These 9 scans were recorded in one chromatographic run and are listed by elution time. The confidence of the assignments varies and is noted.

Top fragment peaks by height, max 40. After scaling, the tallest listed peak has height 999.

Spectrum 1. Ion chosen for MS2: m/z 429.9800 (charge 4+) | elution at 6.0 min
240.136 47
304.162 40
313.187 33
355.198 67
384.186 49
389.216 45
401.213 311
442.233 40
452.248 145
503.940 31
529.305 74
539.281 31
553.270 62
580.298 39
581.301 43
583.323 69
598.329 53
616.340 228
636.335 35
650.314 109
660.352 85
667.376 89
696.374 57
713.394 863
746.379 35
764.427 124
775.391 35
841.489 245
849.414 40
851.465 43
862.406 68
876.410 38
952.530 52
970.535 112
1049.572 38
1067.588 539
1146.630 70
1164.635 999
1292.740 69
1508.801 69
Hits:
#1 EPS[Dehydrated]EKPPEKPSKPER [35%]
#2 E[Dehydrated]PSEKPPEKPSKPER [25%]
#3 EPSE[Dehydrated]KPPEKPSKPER [20%]
Precursor neutral mass: 1715.891 Da
Peak identities for the leading candidate:
y2	304.162
int(KPS)	313.187
int(EKP)	355.198
y3-NH3	384.186
y3	401.213
int(EKPS)	442.233
int(EKPP)	452.248
y4	529.305
int(PEKPS)	539.281
y5-H2O	598.329
y5	616.340
int(PPEKPS)	636.335
b6	650.314
int(PEKPSK)	667.376
y6-NH3	696.374
y6	713.394
y7	841.489
b8	876.410
y8-H2O	952.530
y8	970.535
y9-H2O	1049.572
y9	1067.588
y10-H2O	1146.630
y10	1164.635
y11	1292.740

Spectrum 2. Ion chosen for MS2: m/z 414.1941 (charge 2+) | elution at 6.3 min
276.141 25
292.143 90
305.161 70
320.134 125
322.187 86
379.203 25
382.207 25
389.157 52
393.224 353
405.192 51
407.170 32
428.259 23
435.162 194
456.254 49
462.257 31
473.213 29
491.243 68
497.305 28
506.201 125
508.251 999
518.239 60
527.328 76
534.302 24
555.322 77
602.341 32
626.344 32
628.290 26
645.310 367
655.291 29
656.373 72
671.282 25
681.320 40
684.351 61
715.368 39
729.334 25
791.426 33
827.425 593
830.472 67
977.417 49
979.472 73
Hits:
#1 [Glu->pyro-Glu]-EAHDAFR [65%]
Precursor neutral mass: 826.374 Da
Peak identities:
a3	292.143
y2-NH3	305.161
b3	320.134
y2	322.187
y3	393.224
precursor-H2O²⁺	405.192
a4	407.170
b4	435.162
b5	506.201
y4	508.251
y5	645.310

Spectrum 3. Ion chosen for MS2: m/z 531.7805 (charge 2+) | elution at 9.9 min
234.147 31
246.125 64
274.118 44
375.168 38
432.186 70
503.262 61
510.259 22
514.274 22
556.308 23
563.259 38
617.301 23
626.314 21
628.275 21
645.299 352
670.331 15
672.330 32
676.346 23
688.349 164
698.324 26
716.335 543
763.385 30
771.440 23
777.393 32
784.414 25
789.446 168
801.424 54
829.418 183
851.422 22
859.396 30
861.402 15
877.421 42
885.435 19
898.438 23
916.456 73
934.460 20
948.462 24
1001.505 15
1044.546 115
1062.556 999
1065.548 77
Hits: unknown
Precursor neutral mass: 1061.546 Da

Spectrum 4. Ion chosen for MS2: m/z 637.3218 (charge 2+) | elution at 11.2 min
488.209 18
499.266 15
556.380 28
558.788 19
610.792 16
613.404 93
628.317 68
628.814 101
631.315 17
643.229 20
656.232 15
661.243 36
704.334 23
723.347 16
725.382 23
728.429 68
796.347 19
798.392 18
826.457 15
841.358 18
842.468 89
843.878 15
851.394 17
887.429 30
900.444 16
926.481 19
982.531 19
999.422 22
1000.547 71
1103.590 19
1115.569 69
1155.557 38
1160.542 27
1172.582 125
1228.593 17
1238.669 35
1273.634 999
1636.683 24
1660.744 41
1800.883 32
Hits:
#1 TGDGTNDGPALKK [99%]
Monoisotopic mass: 1272.6310 Da
Precursor neutral mass: 1272.629 Da
Peak identities:
y5	556.380
y6	613.404
precursor-H2O²⁺	628.317
precursor-NH3²⁺	628.814
b7-H2O	643.229
b7	661.243
y7	728.429
y8	842.468
y9-NH3	926.481
y10-H2O	982.531
b11	999.422
y10	1000.547
y11	1115.569
y12-NH3	1155.557
y12	1172.582
precursor	1273.634

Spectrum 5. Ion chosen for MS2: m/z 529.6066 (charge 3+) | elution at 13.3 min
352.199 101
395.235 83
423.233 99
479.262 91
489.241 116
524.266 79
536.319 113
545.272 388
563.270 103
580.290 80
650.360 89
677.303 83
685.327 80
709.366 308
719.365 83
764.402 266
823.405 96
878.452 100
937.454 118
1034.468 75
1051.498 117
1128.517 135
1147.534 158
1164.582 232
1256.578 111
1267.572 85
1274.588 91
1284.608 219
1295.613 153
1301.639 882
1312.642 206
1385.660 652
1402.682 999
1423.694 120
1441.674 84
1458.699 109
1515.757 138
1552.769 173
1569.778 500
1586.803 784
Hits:
#1 AITHLNNNFMVGQK [75%]
Precursor neutral mass: 1585.798 Da
Peak identities:
int(ITH)	352.199
b4	423.233
b5	536.319
y5-NH3	545.272
b6	650.360
y6	709.366
b7	764.402
y7	823.405
b8	878.452
y8	937.454
y9-NH3	1034.468
y9	1051.498
y10	1164.582
y11-NH3	1284.608
b12-NH3	1295.613
y11	1301.639
b12	1312.642
y12-NH3	1385.660
y12	1402.682
b13-NH3	1423.694
y13	1515.757
precursor	1586.803

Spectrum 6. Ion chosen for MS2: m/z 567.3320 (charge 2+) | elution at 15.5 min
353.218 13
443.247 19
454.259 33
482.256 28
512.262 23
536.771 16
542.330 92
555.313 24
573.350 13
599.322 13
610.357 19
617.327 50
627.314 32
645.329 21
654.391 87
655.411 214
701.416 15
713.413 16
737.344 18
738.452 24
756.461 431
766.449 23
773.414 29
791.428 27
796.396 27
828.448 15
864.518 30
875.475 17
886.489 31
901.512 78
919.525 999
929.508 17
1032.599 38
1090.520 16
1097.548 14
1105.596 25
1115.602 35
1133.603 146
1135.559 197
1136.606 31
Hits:
#1 TIYTID[Dehydrated]GLKK [35%]
Precursor neutral mass: 1132.649 Da
Peak identities:
y5	542.330
y6	655.411
y7-H2O	738.452
y7	756.461
y8-H2O	901.512
y8	919.525
y9	1032.599

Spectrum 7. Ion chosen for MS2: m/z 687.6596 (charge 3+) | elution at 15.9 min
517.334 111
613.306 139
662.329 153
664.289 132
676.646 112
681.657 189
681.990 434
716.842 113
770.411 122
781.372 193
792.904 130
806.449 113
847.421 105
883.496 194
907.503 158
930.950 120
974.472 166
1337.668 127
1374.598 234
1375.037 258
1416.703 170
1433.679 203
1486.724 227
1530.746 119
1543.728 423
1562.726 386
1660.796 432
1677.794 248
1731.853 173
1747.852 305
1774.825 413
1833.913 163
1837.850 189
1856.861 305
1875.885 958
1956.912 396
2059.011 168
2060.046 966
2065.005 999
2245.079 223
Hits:
#1 NATNVEQSFM[Dioxidation]TM[Oxidation]AAEIKK [40%]
Precursor neutral mass: 2059.957 Da
Peak identities:
y4	517.334
precursor-H2O³⁺	681.657
precursor-NH3³⁺	681.990
y12²⁺	716.842
y13²⁺	781.372
y7	806.449
y8	907.503
y13-H2O	1543.728
y14	1660.796
y15	1774.825
y16	1875.885

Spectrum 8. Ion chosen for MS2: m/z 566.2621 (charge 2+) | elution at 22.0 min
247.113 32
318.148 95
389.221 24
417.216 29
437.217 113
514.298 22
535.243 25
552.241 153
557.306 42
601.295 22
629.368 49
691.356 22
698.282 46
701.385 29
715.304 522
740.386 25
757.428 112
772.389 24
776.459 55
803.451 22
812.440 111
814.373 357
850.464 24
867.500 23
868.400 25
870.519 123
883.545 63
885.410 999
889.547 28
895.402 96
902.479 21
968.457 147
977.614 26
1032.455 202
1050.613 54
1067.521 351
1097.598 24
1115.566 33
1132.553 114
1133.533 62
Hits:
#1 VM[Oxidation]AVYDFDR [99%]
Monoisotopic mass: 1130.5066 Da
Precursor neutral mass: 1130.510 Da
Peak identities:
b2	247.113
b3	318.148
a4	389.221
b4	417.216
y3	437.217
y4	552.241
y5-NH3	698.282
y5	715.304
y6	814.373
y7	885.410
y8	1032.455

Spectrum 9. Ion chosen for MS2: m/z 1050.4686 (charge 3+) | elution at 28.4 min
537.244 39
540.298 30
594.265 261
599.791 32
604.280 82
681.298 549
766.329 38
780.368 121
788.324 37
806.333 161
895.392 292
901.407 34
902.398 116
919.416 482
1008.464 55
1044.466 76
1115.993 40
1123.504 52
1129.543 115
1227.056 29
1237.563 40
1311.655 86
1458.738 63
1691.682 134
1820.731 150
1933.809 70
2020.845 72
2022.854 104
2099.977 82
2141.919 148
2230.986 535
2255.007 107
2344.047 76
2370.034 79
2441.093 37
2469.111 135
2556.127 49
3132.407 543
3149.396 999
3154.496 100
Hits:
#1 LM[Oxidation]SANASDLPLSIEC[Carbamidomethyl]FM[Dioxidation]NDIDVSGTMNR [30%]
#2 LM[Oxidation]SANASDLPLSIEC[Carbamidomethyl]FMNDIDVSGTM[Dioxidation]NR [5%]
Precursor neutral mass: 3148.384 Da
Peak identities for the leading candidate:
b6	604.280
y13²⁺	766.329
b8-H2O	788.324
b8	806.333
b9-H2O	901.407
b9-NH3	902.398
b9	919.416
precursor-H2O³⁺	1044.466
y19²⁺	1115.993
b11	1129.543
b13-H2O	1311.655
b14	1458.738
y14	1691.682
y15	1820.731
y16	1933.809
y17	2020.845
y19	2230.986
y20	2344.047
y21-H2O	2441.093
precursor	3149.396

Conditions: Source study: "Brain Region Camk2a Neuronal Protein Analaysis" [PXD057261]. The sample was obtained from Mus musculus. Experimental condition: extract: BONCAT-labelled protein enrichment (DBCO beads). For digestion, trypsin was used. The mass spectrometer was timsTOF Pro.